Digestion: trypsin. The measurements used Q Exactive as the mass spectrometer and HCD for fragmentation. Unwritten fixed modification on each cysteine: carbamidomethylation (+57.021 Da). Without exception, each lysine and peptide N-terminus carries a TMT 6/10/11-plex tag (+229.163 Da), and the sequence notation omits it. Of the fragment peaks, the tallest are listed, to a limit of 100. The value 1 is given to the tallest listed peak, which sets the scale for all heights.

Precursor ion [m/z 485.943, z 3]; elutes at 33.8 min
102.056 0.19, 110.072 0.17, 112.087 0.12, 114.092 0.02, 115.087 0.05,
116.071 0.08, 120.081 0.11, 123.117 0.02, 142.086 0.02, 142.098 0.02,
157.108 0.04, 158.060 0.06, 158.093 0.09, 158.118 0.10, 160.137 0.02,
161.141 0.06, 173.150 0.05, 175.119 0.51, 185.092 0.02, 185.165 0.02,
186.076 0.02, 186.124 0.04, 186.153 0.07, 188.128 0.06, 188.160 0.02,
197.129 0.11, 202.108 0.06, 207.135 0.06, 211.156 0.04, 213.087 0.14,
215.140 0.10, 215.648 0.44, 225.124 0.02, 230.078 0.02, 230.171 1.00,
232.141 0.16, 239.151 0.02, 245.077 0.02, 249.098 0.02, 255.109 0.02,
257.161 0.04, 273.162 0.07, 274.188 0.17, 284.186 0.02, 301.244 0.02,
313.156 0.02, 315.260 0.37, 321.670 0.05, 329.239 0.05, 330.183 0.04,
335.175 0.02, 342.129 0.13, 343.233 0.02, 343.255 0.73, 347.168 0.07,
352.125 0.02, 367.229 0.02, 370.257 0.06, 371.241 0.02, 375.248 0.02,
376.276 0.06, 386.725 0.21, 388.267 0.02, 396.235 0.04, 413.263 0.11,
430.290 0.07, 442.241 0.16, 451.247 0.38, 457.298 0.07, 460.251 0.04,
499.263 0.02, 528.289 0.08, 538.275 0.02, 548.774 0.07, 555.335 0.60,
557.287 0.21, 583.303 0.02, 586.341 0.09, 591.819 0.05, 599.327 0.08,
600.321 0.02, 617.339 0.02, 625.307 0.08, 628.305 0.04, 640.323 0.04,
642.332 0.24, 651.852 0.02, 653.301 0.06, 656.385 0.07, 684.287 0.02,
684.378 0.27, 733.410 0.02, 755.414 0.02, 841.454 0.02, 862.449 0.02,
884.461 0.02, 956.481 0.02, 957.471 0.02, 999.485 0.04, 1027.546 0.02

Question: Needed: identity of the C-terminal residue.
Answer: Arginine, symbol R.

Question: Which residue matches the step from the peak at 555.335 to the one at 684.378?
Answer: gap=129.043; residue=glutamate (E); residue mass=129.043

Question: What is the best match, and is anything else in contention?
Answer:
1) IPDEINDRVR - near certain

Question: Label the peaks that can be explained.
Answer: y1 = 175.119, y2 = 274.188, y3 = 430.290, y3²⁺ = 215.648, y4²⁺ = 273.162, y5²⁺ = 330.183, y6²⁺ = 386.725, y7²⁺ = 451.247, y9²⁺ = 557.287, b1 = 343.255, b3 = 555.335, b4 = 684.378, b8²⁺ = 591.819, y1-H2O = 157.108, y1-NH3 = 158.093, y2-NH3 = 257.161, y3-NH3 = 413.263, y3-NH3²⁺ = 207.135, y4-NH3 = 528.289, y5-NH3 = 642.332, y5-NH3²⁺ = 321.670, y6-NH3 = 755.414, y7-NH3 = 884.461, y7-H2O²⁺ = 442.241, y8-NH3 = 999.485, y9-NH3²⁺ = 548.774, b8-NH3²⁺ = 583.303, a1 = 315.260, a4 = 656.385, internal PD-CO = 185.092, internal PD = 213.087, internal ND = 230.078, internal DE = 245.077, internal PDE = 342.129, internal INDR = 499.263, internal PDEIND = 684.287, imm. E = 102.056, imm. R-NH3 = 112.087, cleaved tag = 230.171

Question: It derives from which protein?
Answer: Programmed cell death protein 10 (Pdcd10, Q8VE70), residues 117 to 126.